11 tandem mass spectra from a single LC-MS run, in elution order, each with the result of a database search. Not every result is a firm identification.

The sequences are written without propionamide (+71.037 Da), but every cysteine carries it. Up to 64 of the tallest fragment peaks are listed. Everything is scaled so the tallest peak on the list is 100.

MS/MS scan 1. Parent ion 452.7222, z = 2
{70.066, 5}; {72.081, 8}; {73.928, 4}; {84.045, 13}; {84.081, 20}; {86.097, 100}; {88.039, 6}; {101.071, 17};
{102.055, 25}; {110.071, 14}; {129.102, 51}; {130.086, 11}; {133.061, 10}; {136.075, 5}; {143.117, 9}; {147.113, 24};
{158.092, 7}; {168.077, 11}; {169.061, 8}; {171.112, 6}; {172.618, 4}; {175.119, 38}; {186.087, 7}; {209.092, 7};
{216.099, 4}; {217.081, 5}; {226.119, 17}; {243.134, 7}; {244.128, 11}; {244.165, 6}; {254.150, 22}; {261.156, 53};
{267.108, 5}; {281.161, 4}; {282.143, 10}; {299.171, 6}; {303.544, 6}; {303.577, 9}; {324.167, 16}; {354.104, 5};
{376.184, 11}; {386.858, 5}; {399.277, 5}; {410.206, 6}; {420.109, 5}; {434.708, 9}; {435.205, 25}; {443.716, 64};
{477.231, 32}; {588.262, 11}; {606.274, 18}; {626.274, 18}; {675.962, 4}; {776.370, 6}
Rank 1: QGLETDNK 0.99
Theoretical neutral mass: 903.4298 Da; Error: +0.1 ppm; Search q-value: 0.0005; Protein's organism: Bos taurus
Peak labels: imm L/I at 86.097; parent-H2O++ at 443.716; y_2 at 261.156; y_1-H2O at 129.102; y_4 at 477.231; imm E at 102.055; y_1 at 147.113; imm K-NH3 at 84.081; y_5 at 606.274; b_6-H2O at 626.274; a_1 at 101.071; imm E-H2O at 84.045; y_3 at 376.184; y_2-NH3 at 244.128; b_2-H2O at 168.077; y_5-H2O at 588.262; y_1-NH3 at 130.086; b_3-NH3 at 282.143; internal-GL-CO at 143.117; b_2-NH3 at 169.061; b_2 at 186.087; internal-LE at 243.134; a_2 at 158.092; imm D at 88.039; b_4-H2O at 410.206; internal-GL at 171.112; b_3 at 299.171; y_7 at 776.370; internal-TD at 217.081; b_3-H2O at 281.161

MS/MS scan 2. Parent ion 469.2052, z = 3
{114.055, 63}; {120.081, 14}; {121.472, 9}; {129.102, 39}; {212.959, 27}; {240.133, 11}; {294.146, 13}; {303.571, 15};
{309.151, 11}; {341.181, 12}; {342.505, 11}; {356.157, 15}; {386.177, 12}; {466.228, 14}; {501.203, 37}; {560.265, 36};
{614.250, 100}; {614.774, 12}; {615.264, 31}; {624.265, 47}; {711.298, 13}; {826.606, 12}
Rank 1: (ac)-ADNRDPASDQM(ox)K 0.90
Theoretical neutral mass: 1404.5940 Da; Error: -0.1 ppm; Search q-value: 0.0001; Protein's organism: Bos taurus
Peak labels: b_5 at 614.250; b_1 at 114.055; y_5 at 624.265; y_1-H2O at 129.102; internal-DNRD at 501.203; y_5-CH4SO at 560.265; b_6++ at 356.157; b_6 at 711.298; y_2 at 294.146; internal-DNR at 386.177

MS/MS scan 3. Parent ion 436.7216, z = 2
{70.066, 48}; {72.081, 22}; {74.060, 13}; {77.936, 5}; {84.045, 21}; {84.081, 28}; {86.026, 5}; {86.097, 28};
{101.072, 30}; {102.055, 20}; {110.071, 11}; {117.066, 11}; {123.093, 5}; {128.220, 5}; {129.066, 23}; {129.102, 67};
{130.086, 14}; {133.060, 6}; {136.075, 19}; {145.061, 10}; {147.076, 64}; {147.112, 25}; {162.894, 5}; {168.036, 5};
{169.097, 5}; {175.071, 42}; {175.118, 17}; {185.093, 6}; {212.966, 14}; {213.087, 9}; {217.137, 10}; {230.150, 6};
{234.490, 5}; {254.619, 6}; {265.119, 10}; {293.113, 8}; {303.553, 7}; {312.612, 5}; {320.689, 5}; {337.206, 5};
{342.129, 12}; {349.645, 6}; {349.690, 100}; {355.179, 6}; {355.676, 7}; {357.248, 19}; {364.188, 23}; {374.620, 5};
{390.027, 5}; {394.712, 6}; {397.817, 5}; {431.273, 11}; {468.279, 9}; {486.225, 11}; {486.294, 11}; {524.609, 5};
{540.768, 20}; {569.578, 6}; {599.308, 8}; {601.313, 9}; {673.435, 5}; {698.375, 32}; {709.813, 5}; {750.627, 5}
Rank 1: SSPDEPLK 0.99
Theoretical neutral mass: 871.4287 Da; Error: -0.1 ppm; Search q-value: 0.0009; Protein's organism: Bos taurus
Peak labels: y_6++ at 349.690; y_1-H2O at 129.102; a_2 at 147.076; imm P at 70.066; b_2 at 175.071; y_6 at 698.375; imm L/I at 86.097; imm K-NH3 at 84.081; y_1 at 147.112; imm E-H2O at 84.045; imm E at 102.055; y_3 at 357.248; y_1-NH3 at 130.086; internal-PDE at 342.129; y_4 at 486.294; y_5 at 601.313; internal-PD at 213.087; y_4-H2O at 468.279; internal-SP at 185.093

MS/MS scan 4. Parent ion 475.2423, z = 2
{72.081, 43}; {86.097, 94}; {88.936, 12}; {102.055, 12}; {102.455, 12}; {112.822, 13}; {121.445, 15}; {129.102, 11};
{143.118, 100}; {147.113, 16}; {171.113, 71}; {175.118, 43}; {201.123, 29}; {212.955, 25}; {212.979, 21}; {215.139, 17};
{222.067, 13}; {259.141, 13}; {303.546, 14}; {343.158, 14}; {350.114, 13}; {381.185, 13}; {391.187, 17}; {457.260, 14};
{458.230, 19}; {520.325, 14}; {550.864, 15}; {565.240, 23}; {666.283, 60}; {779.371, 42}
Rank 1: AVLTCSER 0.99
Theoretical neutral mass: 948.4699 Da; Error: +0.2 ppm; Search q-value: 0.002; Protein's organism: Bos taurus
Peak labels: a_2 at 143.118; imm L/I at 86.097; b_2 at 171.113; y_5 at 666.283; imm V at 72.081; y_1 at 175.118; y_6 at 779.371; y_4 at 565.240; y_3 at 391.187; internal-LT at 215.139; y_6-H2O++ at 381.185; imm E at 102.055

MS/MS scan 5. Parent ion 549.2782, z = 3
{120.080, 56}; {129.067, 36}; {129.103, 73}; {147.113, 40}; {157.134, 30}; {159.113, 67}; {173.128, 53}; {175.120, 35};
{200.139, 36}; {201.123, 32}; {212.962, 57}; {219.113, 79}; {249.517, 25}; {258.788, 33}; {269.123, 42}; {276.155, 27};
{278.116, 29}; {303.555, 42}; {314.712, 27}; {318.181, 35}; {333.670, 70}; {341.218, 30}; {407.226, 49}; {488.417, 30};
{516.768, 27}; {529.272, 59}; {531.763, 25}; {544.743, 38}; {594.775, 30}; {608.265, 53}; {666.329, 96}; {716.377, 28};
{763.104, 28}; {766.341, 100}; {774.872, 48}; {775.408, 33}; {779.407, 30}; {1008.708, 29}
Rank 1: QVLVTPGNAGTACSEK 0.90
Theoretical neutral mass: 1644.8141 Da; Error: -0.8 ppm; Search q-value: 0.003; Protein's organism: Bos taurus
Peak labels: y_7 at 766.341; y_1-H2O at 129.103; y_5 at 608.265; y_4++ at 269.123; y_1 at 147.113; y_11-NH3++ at 544.743; a_2 at 200.139; y_12-H2O++ at 594.775; b_3 at 341.218; y_2 at 276.155

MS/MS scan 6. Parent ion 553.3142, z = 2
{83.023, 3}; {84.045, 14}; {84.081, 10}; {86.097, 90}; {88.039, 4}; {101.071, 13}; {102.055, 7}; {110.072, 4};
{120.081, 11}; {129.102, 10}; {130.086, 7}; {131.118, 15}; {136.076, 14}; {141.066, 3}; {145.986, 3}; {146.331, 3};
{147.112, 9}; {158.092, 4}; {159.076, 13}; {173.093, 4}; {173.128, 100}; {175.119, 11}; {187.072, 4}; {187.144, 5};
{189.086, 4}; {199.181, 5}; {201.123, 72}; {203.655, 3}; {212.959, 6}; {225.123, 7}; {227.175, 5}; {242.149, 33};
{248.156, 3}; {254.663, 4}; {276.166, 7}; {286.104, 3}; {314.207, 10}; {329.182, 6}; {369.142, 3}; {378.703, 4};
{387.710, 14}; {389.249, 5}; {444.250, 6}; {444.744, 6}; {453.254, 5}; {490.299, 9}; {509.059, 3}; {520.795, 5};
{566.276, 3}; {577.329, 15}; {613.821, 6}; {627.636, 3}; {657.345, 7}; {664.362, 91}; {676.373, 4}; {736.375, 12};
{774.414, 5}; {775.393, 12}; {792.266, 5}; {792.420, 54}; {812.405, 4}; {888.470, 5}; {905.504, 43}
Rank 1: SILQSSTLTR 0.99
Theoretical neutral mass: 1104.6139 Da; Error: -0.0 ppm; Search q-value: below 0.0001; Protein's organism: Bos taurus
Peak labels: a_2 at 173.128; y_6 at 664.362; imm L/I at 86.097; b_2 at 201.123; y_7 at 792.420; y_8 at 905.504; internal-LQ at 242.149; y_5 at 577.329; imm Q-NH3 at 84.045; y_7-H2O++ at 387.710; imm Q at 101.071; y_7-NH3 at 775.393; y_1 at 175.119; b_3 at 314.207; y_4 at 490.299; y_2 at 276.166; y_8-H2O++ at 444.250; internal-LQS at 329.182; y_8-NH3++ at 444.744; y_8++ at 453.254; y_3 at 389.249; y_7-H2O at 774.414; y_8-NH3 at 888.470; internal-IL-CO at 199.181; internal-IL at 227.175; y_1-NH3 at 158.092; internal-ST at 189.086

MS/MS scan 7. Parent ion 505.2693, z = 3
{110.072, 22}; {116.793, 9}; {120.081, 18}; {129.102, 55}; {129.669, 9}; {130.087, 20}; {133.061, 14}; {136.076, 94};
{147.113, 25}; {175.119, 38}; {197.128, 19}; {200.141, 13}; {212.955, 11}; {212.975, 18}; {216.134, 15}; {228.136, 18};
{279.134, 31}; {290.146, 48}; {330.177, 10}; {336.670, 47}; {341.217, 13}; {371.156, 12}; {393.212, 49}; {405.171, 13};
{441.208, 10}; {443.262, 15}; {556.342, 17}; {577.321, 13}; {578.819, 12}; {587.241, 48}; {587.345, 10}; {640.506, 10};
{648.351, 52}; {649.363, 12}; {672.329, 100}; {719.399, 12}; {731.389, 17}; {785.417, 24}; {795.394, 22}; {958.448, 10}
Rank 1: SKNILYM(ox)ASETIK 0.99
Theoretical neutral mass: 1512.7858 Da; Error: +0.2 ppm; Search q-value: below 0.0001
Peak labels: imm Y at 136.076; y_1-H2O at 129.102; y_6 at 648.351; y_1 at 147.113; y_7 at 795.394; y_1-NH3 at 130.087; b_5 at 556.342; y_7-CH4SO at 731.389; b_4 at 443.262; b_2 at 216.134; y_5 at 577.321; internal-NIL at 341.217; b_6 at 719.399; y_8 at 958.448; b_3 at 330.177

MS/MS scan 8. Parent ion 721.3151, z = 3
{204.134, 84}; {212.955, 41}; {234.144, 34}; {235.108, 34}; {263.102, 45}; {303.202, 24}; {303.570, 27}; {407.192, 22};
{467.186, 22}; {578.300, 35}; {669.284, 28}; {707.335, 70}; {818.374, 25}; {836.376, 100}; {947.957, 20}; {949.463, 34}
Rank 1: FDYSGVGNSDGNLEECTVGK 0.90
Theoretical neutral mass: 2160.9270 Da; Error: -1.6 ppm; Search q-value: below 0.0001; Protein's organism: Bos taurus
Peak labels: y_7 at 836.376; y_2 at 204.134; y_6 at 707.335; b_2 at 263.102; y_5 at 578.300; a_2 at 235.108; y_8 at 949.463; b_6 at 669.284; y_7-H2O at 818.374; y_3 at 303.202; internal-YSGV at 407.192

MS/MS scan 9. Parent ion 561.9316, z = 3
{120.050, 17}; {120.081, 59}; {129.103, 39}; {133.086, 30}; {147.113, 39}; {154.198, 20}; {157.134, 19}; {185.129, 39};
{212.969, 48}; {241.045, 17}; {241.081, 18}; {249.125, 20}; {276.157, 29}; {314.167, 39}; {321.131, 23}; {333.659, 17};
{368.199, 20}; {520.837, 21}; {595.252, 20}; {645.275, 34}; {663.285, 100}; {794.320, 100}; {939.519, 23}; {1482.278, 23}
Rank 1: IAEFTTNLMEEEEK 0.90
Theoretical neutral mass: 1682.7709 Da; Error: +1.2 ppm; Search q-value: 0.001; Protein's organism: Bos taurus
Peak labels: y_5 at 663.285; y_6 at 794.320; imm F at 120.081; y_1 at 147.113; b_2 at 185.129; y_1-H2O at 129.103; b_3 at 314.167; y_5-H2O at 645.275; y_2 at 276.157; internal-FT at 249.125; a_2 at 157.134

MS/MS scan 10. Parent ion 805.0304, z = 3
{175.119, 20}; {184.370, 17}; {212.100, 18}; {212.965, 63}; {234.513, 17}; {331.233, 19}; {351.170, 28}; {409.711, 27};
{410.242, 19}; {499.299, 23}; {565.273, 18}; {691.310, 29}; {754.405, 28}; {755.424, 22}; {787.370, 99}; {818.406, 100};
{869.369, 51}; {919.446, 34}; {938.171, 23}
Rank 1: KYEEGFDPYSMFTPEQIM(ox)GK 0.60
Peak labels: y_7 at 818.406; b_7 at 869.369; y_8 at 919.446; y_3 at 351.170; y_7-CH4SO at 754.405; y_7++ at 409.711

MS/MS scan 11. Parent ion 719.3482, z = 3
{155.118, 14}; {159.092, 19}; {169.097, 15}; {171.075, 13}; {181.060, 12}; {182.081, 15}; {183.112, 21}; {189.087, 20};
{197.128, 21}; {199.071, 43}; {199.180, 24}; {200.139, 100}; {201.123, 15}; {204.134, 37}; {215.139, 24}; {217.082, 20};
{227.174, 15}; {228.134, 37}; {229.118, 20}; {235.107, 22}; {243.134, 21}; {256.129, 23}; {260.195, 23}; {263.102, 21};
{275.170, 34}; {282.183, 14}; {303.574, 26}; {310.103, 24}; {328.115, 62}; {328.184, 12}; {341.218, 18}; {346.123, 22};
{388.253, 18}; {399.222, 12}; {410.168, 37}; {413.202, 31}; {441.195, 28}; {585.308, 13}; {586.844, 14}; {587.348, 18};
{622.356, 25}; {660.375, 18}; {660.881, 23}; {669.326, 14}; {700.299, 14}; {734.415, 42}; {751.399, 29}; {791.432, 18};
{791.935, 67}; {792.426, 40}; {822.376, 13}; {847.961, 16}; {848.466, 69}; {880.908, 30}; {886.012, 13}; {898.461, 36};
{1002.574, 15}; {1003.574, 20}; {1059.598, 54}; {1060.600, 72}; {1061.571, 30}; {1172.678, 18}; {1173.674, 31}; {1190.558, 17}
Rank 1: NLPAPGTWEEYFESFLAGK 0.99
Theoretical neutral mass: 2155.0262 Da; Error: -1.6 ppm; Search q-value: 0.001
Peak labels: a_2 at 200.139; b_2 at 228.134; y_2 at 204.134; y_8 at 898.461; y_3 at 275.170; y_15++ at 880.908; y_7 at 751.399; y_6 at 622.356; internal-PGT at 256.129; imm W at 159.092; y_4 at 388.253; y_10 at 1190.558
Looks chimeric with: ESEIIDFFLGASLKDEVLK/3 at m/z 718.38, with b_2 at 217.082; y_2 at 260.195; b_3 at 346.123; y_9 at 1002.574; y_10 at 1059.598; y_11 at 1172.678

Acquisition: Organism: Bos taurus. Sample details: strain: German Holstein; material: kidney cortex and medulla; medium: total mixed ration, 15% crude protein. Enzyme used for proteolysis: trypsin. Which instrument? Q Exactive HF.